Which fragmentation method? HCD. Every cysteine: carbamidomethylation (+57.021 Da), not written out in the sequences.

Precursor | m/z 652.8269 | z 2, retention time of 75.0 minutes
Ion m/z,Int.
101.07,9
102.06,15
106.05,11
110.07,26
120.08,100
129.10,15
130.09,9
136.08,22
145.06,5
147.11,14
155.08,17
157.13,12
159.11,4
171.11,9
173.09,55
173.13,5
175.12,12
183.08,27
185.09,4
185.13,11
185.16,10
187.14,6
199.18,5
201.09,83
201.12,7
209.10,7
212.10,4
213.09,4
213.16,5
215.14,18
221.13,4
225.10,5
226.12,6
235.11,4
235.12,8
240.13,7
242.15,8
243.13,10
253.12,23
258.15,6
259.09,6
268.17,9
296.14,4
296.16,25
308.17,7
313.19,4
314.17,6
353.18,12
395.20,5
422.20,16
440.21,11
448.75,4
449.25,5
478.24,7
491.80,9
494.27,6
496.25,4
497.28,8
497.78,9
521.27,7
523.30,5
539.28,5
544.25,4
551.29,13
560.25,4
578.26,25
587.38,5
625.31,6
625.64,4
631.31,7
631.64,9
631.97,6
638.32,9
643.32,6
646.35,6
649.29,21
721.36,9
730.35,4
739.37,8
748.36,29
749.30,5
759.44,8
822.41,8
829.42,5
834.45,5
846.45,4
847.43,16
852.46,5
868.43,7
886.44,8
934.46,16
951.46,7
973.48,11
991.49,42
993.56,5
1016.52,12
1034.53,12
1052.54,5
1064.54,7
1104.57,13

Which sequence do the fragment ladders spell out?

Precursor neutral mass is 1303.639 Da (m/z 652.8269, charge state 2+).

For the y series, read from the C-terminus and start from water plus a proton (19.018):
y1 106.05: +87.03 = S
y2 253.12: +147.07 = F
y? 578.26: +325.14 = residues left unassigned
y? 649.29: +71.03 = A
y? 748.36: +99.07 = V
y? 847.43: +99.07 = V
y? 934.46: +87.03 = S
y? 991.49: +57.03 = G
y? 1104.57: +113.08 = L/I
From the end of the y ladder to the whole peptide (MH+): 200.08 = a gap that may be A + E (this step gives no order)

b ions in order from the N-terminus, measured from a proton (1.007):
b2 201.09: +200.08 = a gap that may be A + E (this step gives no order)
b3 314.17: +113.08 = L/I
b? 1052.54: +738.37 = residues left unassigned
Remaining mass between the last b ion and MH+ - H2O: 234.10 = a gap that may be A + Y, or F + S, or H + P (this step gives no order)

What the steps support is (200.08 Da)LGSVVA(325.14 Da)FS; they leave the rest open. L is written for L/I.

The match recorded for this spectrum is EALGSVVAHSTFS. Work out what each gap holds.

The gap of 200.08 is EA, calculated 200.080.
The gap of 325.14 is HST, calculated 325.139.
The peptide's calculated mass is 1303.641 Da.

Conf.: 0.99
Peak assignments: a1 102.06 | y1 106.05 | H immonium 110.07 | F immonium 120.08 | internal GS 145.06 | internal AL-CO 157.13 | internal LG 171.11 | a2 173.09 | b2-H2O 183.08 | internal AL 185.13 | b2 201.09 | internal AH 209.10 | internal HS 225.10 | y2-H2O 235.11 | internal LGS-H2O 240.13 | internal ALG 242.15 | y2 253.12 | internal LGS 258.15 | internal AHS 296.14 | b3-H2O 296.16 | internal VAH 308.17 | b3 314.17 | b4-H2O 353.18 | internal VAHS 395.20 | b5-H2O 440.21 | y10++ 496.25 | b6-H2O 539.28 | y5-H2O 560.25 | y5 578.26 | y6 649.29 | y7-H2O 730.35 | y7 748.36 | y8-H2O 829.42 | b9-H2O 846.45 | y8 847.43 | y9 934.46 | y10-H2O 973.48 | y10 991.49 | b11-H2O 1034.53 | b11 1052.54 | y11 1104.57